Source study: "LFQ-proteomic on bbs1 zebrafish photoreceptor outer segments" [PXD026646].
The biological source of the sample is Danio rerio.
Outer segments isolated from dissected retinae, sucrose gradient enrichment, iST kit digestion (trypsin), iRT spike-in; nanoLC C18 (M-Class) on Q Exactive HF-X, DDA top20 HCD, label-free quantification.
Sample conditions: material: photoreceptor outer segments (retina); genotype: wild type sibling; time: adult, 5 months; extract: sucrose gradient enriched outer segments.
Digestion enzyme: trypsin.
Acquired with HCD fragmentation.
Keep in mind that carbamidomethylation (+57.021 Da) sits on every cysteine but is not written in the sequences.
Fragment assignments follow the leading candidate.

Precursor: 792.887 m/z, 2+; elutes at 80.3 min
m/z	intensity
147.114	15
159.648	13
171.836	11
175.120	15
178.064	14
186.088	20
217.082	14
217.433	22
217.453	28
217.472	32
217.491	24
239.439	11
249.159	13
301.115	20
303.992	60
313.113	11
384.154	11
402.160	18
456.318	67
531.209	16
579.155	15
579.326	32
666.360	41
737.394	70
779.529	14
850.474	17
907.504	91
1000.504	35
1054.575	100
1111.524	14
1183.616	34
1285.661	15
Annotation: 175.120 is y(1) | 186.088 is b(2) | 217.082 is DT internal | 301.115 is b(3) | 384.154 is b(4)-H2O | 402.160 is b(4) | 531.209 is b(5) | 579.326 is y(5) | 666.360 is y(6) | 737.394 is y(7) | 850.474 is y(8) | 907.504 is y(9) | 1054.575 is y(10) | 1183.616 is y(11)
What it could be:
* ANDTEFGLASGVFTR (prob. 99%)
PTMs: none
Bond coverage: 10 of 14
From protein: 10-formyltetrahydrofolate dehydrogenase (aldh1l2, A0A8M1RK21)
Measured neutral mass: 1583.759 Da
Order not shown by the fragments: A1-N2, G11-T14